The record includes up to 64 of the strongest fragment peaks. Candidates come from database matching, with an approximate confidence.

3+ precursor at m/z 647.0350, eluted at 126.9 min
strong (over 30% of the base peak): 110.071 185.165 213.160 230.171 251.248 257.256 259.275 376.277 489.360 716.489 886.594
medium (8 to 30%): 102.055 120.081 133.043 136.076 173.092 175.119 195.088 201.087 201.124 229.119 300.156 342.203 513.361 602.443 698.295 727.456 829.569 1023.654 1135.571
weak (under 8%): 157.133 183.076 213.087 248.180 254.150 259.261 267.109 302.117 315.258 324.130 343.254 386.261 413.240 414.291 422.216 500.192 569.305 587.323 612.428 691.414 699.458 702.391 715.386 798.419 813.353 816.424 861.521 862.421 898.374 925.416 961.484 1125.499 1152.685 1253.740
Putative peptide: LVEALC[Carbamidomethyl]TEHGINLLK[TMT6plex]
Est. probability: 0.99
Modifications: carbamidomethylation on C6 and a TMT 6/10/11-plex tag on K15 | Chemical formula: C83[13C]4H148N21[15N]O25S | Precursor mass error: +1.1 ppm | Backbone bonds with an ion: 12 of 14 | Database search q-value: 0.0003 | Source protein: 40S ribosomal protein S12 (MGAL_10B089886, A0A8B6D961) | Organism: Mytilus galloprovincialis | Precursor neutral mass: 1938.083 Da | Residues the ladder does not order: L1-V2, L5-C6
Identified fragments: 102.06 is immonium E, 110.07 is immonium H, 133.04 is immonium C(cam), 173.09 is EA-CO internal, 183.08 is EA-H2O internal, 185.17 is a2+, 195.09 is HG internal, 201.09 is EA internal, 201.12 is VE-CO internal, 213.16 is b2+, 229.12 is VE internal, 230.17 is cleaved tag, 267.11 is EH internal, 300.16 is VEA internal, 324.13 is EHG internal, 342.20 is b3+, 376.28 is y1+, 413.24 is b4+, 422.22 is HGIN internal, 489.36 is y2+, 602.44 is y3+, 699.46 is y4-NH3+, 716.49 is y4+, 829.57 is y5+, 886.59 is y6+, 1023.65 is y7+, 1152.69 is y8+, 1253.74 is y9+

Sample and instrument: The sample comes from Mytilus galloprovincialis. Conditions of this sample: run type: fraction series; material: gills; mixed conditions: control, solvent control (acetone) and TDCPP 10 µg/L at 7 and 28 days; extract: high pH reversed-phase peptide fraction; fraction: fraction 4. The enzyme used for digestion was trypsin. For these measurements the instrument was LTQ Orbitrap Elite.